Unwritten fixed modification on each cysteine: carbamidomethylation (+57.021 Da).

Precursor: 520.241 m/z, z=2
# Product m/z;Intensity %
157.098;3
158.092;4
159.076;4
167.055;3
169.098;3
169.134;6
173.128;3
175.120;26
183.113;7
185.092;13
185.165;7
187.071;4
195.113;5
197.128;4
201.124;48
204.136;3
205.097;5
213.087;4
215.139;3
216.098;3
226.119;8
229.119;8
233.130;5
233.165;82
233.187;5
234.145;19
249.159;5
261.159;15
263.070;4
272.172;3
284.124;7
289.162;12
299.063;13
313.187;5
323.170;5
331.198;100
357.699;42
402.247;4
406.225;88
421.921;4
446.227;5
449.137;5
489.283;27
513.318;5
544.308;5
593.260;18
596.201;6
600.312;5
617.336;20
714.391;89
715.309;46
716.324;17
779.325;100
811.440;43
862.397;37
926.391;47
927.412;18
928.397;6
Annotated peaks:
ion	m/z
a2	233.165
y2	234.145
b2	261.159
y3-H2O	313.187
y3	331.198
y4	446.227
y5	593.260
y7	779.325
y8-CH4SO	862.397
y8	926.391
Match: IFGEM[+15.9949]DPSK 99%
Bond coverage: 6 of 8
Source protein: Glyceraldehyde-3-phosphate dehydrogenase (gapC3, B8C247)
Precursor neutral mass: 1038.467 Da

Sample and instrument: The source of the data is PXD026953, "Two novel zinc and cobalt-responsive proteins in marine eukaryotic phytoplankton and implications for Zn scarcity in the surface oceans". The sample: organism: Thalassiosira pseudonana; strain: CCMP1335; material: whole cells; treatment: cobalt added (no zinc); time: log phase; medium: EDTA-buffered trace metal seawater medium. Digestion enzyme: trypsin. Instrument = Q Exactive.